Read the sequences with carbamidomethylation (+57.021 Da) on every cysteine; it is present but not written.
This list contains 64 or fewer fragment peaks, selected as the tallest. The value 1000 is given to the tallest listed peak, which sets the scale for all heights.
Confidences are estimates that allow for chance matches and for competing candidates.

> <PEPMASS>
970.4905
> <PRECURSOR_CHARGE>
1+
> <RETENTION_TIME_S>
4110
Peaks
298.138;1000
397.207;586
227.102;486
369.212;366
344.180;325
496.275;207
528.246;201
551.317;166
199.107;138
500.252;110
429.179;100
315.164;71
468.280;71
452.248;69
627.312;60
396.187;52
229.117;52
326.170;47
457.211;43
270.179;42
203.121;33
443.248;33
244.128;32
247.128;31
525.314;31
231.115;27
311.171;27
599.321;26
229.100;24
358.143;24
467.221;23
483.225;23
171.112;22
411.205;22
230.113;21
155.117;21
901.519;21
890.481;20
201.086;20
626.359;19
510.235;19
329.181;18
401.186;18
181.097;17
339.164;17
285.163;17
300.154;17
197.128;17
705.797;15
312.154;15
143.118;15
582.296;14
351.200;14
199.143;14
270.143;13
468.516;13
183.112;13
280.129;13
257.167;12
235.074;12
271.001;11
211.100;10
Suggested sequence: VMPEAVPEV, possible or VPEMAVPEV, possible
Matched peaks under the best match: 203.12 a(2); 229.12 y(2)-H2O; 231.12 b(2); 247.13 y(2); 326.17 y(3)-H2O; 344.18 y(3); 443.25 y(4); 457.21 b(4); 496.28 y(5)-H2O; 500.25 a(5); 510.24 b(5)-H2O; 528.25 b(5); 599.32 a(6); 627.31 b(6)

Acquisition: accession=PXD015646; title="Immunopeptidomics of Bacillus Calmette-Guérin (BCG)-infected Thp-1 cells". Proteolytic digestion was not part of the sample preparation. Instrument | Orbitrap Fusion Lumos.